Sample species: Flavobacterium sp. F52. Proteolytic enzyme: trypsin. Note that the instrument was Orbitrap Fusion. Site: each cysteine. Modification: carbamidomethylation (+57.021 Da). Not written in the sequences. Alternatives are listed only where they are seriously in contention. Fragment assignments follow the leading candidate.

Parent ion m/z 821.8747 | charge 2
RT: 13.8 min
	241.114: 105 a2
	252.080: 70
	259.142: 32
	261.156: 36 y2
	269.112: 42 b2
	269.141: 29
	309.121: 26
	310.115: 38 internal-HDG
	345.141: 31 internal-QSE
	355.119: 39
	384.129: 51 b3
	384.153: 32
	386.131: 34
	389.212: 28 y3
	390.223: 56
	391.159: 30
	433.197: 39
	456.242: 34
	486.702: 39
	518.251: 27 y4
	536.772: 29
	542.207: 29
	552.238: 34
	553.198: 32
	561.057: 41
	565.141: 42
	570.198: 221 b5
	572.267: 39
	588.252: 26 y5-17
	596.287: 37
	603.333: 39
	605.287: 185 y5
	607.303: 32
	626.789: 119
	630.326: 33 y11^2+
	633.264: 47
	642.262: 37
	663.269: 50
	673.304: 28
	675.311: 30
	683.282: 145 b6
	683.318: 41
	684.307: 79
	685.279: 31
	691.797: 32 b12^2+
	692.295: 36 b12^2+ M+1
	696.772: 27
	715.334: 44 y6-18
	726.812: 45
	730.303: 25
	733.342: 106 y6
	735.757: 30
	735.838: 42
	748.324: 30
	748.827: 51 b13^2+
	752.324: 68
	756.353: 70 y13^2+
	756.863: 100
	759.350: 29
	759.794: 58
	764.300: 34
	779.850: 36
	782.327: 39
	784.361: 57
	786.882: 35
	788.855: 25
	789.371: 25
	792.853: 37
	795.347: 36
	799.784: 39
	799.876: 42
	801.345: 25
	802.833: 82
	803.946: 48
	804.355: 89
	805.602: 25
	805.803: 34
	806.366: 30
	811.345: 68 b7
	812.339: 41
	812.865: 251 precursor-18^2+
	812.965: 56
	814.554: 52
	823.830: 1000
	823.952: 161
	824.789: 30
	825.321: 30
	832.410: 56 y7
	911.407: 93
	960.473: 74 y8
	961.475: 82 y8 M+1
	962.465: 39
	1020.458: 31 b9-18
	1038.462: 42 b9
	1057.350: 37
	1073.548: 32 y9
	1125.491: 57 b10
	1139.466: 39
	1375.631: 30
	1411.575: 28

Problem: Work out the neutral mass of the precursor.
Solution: 1641.735 Da, which is the difference m/z − 1.00728 multiplied by 2.

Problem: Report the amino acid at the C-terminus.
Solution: K, that is, lysine.

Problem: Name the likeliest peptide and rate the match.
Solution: MHDGEIQVQSEQNK
Assignment confidence: 85%
Could also be: MHDGELQVQSEQNK (prob. 15%)
I/L variants: identical fragment masses.

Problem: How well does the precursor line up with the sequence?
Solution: With a calculated m/z of 821.8781, the error comes to -4.2 ppm.

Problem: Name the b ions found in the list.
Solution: b2, b3, b5, b6, b7, b9, b10, b12 and b13.

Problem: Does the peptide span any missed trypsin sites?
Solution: No.

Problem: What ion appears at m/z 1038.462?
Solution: m/z 1038.462 is b9: the first 9 residues (MHDGEIQVQ), charge 1+.